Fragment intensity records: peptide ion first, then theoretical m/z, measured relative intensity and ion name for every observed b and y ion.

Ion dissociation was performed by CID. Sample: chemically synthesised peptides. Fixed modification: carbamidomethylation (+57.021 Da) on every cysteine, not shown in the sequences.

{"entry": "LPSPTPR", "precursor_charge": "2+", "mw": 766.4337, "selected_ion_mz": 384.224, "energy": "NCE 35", "data": [[175.12, 1, "y1"], [211.14, 26, "b2"], [235.64, 2, "y4^2"], [272.17, 2, "y2"], [279.16, 20, "y5^2"], [298.18, 12, "b3"], [327.68, 100, "y6^2"], [373.22, 3, "y3"], [395.23, 1, "b4"], [470.27, 26, "y4"], [496.28, 1, "b5"], [557.30, 52, "y5"], [593.33, 1, "b6"], [654.36, 9, "y6"]]}

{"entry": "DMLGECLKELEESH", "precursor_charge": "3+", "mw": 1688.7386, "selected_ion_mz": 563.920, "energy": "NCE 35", "data": [[243.11, 3, "y2"], [247.07, 16, "b2"], [251.10, 1, "y4^2"], [307.64, 1, "y5^2"], [360.16, 8, "b3"], [372.15, 2, "y3"], [372.16, 2, "y6^2"], [417.18, 2, "b4"], [436.21, 3, "y7^2"], [474.22, 5, "b8^2"], [501.19, 10, "y4"], [538.74, 9, "b9^2"], [546.22, 24, "b5"], [572.77, 5, "y9^2"], [595.28, 5, "b10^2"], [614.28, 4, "y5"], [637.29, 8, "y10^2"], [659.80, 3, "b11^2"], [665.80, 74, "y11^2"], [722.34, 100, "y12^2"], [724.33, 4, "b12^2"], [743.32, 5, "y6"], [767.84, 3, "b13^2"], [787.86, 1, "y13^2"], [819.34, 2, "b7"], [871.42, 1, "y7"], [947.43, 1, "b8"], [984.50, 1, "y8"], [1076.48, 2, "b9"], [1144.53, 1, "y9"], [1189.56, 1, "b10"], [1273.57, 1, "y10"]]}

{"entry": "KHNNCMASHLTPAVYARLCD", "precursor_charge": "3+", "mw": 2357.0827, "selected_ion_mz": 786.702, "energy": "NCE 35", "data": [[266.16, 3, "b2"], [282.13, 3, "y4^2"], [294.08, 1, "y2"], [380.20, 2, "b3"], [393.16, 1, "b6^2"], [399.18, 4, "y6^2"], [407.16, 7, "y3"], [428.68, 6, "b7^2"], [472.20, 7, "b8^2"], [484.24, 6, "y8^2"], [494.25, 3, "b4"], [532.76, 21, "y9^2"], [540.73, 18, "b9^2"], [563.26, 11, "y4"], [583.29, 30, "y10^2"], [597.27, 43, "b10^2"], [634.30, 14, "y5"], [647.79, 92, "b11^2"], [654.28, 56, "b5"], [696.32, 24, "b12^2"], [708.36, 19, "y12^2"], [731.84, 16, "b13^2"], [781.37, 1, "b14^2"], [785.32, 1, "b6"], [797.36, 9, "y6"], [856.36, 3, "b7"], [862.90, 10, "b15^2"], [896.43, 16, "y7"], [898.42, 9, "b16^2"], [943.39, 5, "b8"], [967.47, 7, "y8"], [976.47, 7, "b17^2"], [1033.01, 8, "b18^2"], [1046.97, 26, "y18^2"], [1064.52, 100, "y9"], [1080.45, 6, "b9"], [1115.50, 36, "y19^2"], [1165.57, 38, "y10"], [1193.53, 4, "b10"], [1278.65, 5, "y11"], [1294.58, 5, "b11"]]}

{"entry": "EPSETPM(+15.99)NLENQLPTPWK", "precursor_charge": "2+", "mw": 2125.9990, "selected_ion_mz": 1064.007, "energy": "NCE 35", "data": [[314.13, 1, "b3"], [333.19, 3, "y2"], [430.24, 36, "y3"], [443.18, 1, "b4"], [531.29, 4, "y4"], [544.22, 5, "b5"], [613.33, 1, "y10^2"], [628.35, 79, "y5"], [641.28, 1, "b6"], [670.35, 1, "y11^2"], [741.43, 29, "y6"], [743.87, 2, "y12^2"], [788.31, 1, "b7"], [792.40, 100, "y13^2"], [842.92, 31, "y14^2"], [869.49, 9, "y7"], [902.36, 2, "b8"], [907.44, 3, "y15^2"], [950.96, 9, "y16^2"], [983.53, 36, "y8"], [999.49, 9, "y17^2"], [1015.44, 6, "b9"], [1112.57, 40, "y9"], [1144.48, 3, "b10"], [1225.66, 15, "y10"], [1258.53, 1, "b11"], [1339.70, 18, "y11"], [1386.58, 4, "b12"], [1486.74, 4, "y12"], [1499.67, 12, "b13"], [1583.79, 58, "y13"], [1596.72, 1, "b14"], [1684.84, 6, "y14"], [1697.77, 4, "b15"], [1813.88, 1, "y15"], [1900.91, 1, "y16"], [1980.90, 1, "b17"]]}